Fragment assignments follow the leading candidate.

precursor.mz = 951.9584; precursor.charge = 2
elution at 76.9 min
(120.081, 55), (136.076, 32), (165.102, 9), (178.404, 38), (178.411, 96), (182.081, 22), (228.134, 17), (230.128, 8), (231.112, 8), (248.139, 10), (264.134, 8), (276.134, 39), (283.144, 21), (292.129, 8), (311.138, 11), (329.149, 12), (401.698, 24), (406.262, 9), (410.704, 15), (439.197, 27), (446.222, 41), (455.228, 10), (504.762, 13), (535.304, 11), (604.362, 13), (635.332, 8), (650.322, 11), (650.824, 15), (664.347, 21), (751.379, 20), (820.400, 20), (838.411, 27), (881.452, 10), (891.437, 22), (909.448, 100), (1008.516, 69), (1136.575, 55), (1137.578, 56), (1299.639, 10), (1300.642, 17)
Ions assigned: y1 at 182.081, y2 at 329.149, b1 at 406.262, b2 at 535.304, b3 at 664.347, b4 at 751.379, b5 at 838.411, b6 at 909.448, b7 at 1008.516, b8 at 1136.575, b9 at 1299.639, y2-H2O at 311.138, y3-H2O at 439.197, b5-H2O at 820.400, b6-H2O at 891.437, a6 at 881.452, internal VQ at 228.134, internal FQ-CO at 248.139, internal QY-CO at 264.134, internal FQ at 276.134, internal QY at 292.129, F immonium at 120.081, Y immonium at 136.076, b8 M+1 at 1137.578
Likeliest peptide: [TMTpro]-TEESSAVQYFQFY [99%]
Mods: a TMTpro tag on the N-terminus
Theoretical neutral mass: 1901.9008 Da
Precursor mass error: +0.8 ppm
Bonds covered: 11 of 12
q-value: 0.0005
Protein: Histone-arginine methyltransferase CARM1 (CARM1, Q86X55)
Neutral mass: 1901.902 Da

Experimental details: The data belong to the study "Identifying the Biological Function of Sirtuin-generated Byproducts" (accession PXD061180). Sample species: Homo sapiens. Conditions of this sample: strain: HCT116; material: cell lysate; extract: soluble fraction after 48-58 °C heat gradient; multiplexed treatments: water control, O-acetyl-ADP-ribose, ADP-ribose, nicotinamide, NAD, AMP (1 mM each). For digestion, trypsin was used. The instrument was Orbitrap Fusion Lumos, and the fragmentation method was HCD.